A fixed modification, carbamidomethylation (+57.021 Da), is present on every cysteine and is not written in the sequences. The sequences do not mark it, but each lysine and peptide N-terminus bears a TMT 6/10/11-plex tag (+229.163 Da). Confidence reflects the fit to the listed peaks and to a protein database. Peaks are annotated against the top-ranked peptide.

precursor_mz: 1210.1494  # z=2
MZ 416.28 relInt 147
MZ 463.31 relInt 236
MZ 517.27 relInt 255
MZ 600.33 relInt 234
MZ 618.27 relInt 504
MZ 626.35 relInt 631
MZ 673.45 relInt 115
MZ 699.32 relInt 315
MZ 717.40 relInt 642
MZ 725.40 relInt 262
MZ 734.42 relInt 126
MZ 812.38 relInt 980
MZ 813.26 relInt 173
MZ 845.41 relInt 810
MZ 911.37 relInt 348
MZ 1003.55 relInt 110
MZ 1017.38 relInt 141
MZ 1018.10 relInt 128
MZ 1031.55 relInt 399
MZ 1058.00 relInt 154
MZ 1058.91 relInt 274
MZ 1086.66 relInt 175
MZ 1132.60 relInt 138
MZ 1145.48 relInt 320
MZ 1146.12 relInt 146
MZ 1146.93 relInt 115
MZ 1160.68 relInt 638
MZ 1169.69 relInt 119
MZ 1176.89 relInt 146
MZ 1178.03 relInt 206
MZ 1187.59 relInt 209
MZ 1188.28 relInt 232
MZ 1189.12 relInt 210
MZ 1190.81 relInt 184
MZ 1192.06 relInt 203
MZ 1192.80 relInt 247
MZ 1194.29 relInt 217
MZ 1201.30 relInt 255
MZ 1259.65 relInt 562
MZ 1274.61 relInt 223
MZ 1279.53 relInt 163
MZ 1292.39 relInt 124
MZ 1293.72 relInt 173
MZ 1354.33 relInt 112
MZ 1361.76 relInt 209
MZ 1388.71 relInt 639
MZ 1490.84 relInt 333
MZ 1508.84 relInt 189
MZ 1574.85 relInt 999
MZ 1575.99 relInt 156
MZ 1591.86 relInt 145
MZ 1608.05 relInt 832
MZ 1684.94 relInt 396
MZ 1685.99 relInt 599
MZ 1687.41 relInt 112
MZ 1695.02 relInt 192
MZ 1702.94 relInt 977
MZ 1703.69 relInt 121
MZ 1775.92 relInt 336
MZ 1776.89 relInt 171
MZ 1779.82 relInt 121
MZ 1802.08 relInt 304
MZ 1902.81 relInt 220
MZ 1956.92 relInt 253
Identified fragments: y11 (1574.85); y5 (812.38); y12 (1702.94); b6 (845.41); b5 (717.40); y10 (1388.71); b8 (1160.68); y3 (626.35); y9 (1259.65); b4 (618.27); b7 (1031.55); y6 (911.37); b14-H2O (1775.92); y8 (1145.48); b5-H2O (699.32); y13 (1802.08); y4 (725.40); prec-H2O²⁺ (1201.30); b3 (517.27); b15 (1956.92); y2 (463.31); b4-H2O (600.33); b9 (1274.61); y14 (1902.81); b10 (1361.76); b13 (1695.02); b11 (1508.84); y5 M+1 (813.26); y11 M+1 (1575.99); b2 (416.28); a8 (1132.60); a7 (1003.55)
Top candidate: SVTTVQWENSFVSVYSK
Assignment confidence: high, 99%
Also possible: none found
Modifications: only the fixed ones
Chemical formula: C105[13C]8H173N23[15N]2O33
Calculated monoisotopic mass: 2418.2837 Da
Precursor mass error: +0.2 ppm
Matched intensity: 65%
Cleavages seen: 14 of 16
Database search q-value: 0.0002
Protein match: Pre-mRNA-processing-splicing factor 8 (Prpf8, Q99PV0)
Protein positions: 1164-1180
Precursor neutral mass: 2418.284 Da
Order not fixed by the main ion series: S1-V2, S16-K17

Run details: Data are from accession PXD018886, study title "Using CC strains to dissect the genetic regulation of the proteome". The sample was sourced from Mus musculus. Sample details: material: liver; strain: Collaborative Cross inbred strains (mixed); mixed: 10 Collaborative Cross mice of both sexes plus pooled reference channel. Digest: trypsin. Mass spectrometer: Orbitrap Fusion Lumos. Fragmentation method: CID. Fragment m/z values are accurate only to about 0.5.